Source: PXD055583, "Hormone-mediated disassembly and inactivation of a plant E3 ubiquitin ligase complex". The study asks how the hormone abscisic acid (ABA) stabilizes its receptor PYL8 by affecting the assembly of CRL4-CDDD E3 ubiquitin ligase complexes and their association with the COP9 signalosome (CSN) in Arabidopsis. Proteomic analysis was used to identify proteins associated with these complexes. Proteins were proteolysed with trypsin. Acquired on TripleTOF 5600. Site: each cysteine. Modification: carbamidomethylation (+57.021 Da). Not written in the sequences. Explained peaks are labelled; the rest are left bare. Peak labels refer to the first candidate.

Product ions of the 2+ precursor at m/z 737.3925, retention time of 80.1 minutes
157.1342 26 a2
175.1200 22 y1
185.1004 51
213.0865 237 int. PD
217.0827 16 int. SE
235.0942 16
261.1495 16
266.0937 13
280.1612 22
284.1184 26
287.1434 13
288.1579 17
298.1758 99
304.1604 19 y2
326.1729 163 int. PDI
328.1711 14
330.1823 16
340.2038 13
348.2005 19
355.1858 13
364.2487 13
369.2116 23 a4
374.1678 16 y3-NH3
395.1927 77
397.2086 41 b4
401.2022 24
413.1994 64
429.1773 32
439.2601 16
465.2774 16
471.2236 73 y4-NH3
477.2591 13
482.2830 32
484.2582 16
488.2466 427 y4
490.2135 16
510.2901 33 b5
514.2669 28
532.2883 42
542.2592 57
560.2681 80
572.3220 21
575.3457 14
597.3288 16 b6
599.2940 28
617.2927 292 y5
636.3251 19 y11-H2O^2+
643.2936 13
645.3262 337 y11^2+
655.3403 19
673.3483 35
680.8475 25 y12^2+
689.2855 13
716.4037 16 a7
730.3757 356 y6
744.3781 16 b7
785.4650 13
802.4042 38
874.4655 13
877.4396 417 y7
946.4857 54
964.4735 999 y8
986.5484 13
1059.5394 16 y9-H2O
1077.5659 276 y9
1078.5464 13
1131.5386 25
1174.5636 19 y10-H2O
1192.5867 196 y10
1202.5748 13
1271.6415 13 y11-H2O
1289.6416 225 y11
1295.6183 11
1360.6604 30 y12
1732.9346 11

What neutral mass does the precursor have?
From (m/z − 1.00728) × 2 we get 1472.770 Da.

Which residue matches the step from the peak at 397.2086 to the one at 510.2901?
Here the gap is 113.0815, a match for leucine or isoleucine (L/I) with its residue mass of 113.0841.

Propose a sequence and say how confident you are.
LAPDISFIEPSER
Match confidence: 99%

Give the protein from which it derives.
Gamma-tubulin complex component 4 (GCP4, Q9M350), residues 45 to 57 (not unique: other genes encoding it, 1).

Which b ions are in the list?
b4, b5, b6 and b7.

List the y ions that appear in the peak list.
y1, y2, y4, y5, y6, y7, y8, y9, y10, y11 and y12.